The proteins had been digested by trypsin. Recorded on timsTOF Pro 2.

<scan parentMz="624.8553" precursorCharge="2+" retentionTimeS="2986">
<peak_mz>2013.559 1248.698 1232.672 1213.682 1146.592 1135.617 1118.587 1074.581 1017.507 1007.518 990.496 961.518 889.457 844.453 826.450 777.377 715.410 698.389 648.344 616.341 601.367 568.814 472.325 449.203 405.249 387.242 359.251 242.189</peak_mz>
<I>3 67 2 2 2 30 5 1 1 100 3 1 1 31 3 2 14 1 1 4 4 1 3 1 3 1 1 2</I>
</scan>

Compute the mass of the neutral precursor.
(m/z − 1.00728) × 2 = 1247.696 Da.

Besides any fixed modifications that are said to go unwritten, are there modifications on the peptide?
No, nothing to report.

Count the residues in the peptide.
The peptide has 10 residues.

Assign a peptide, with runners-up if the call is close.
LKYENELALR (0.99)

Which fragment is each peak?
1007.518	y8+
1248.698	precursor+
844.453	y7+
1135.617	y9+
715.410	y6+
1118.587	y9-NH3+
601.367	y5+
616.341	precursor-NH3++
472.325	y4+
405.249	b3+
990.496	y8-NH3+
826.450	y7-H2O+
242.189	b2+
777.377	b6+
698.389	y6-NH3+
648.344	b5+
387.242	b3-H2O+
1074.581	b9+

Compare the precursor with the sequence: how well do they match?
Computed m/z 624.8510, giving +6.9 ppm error.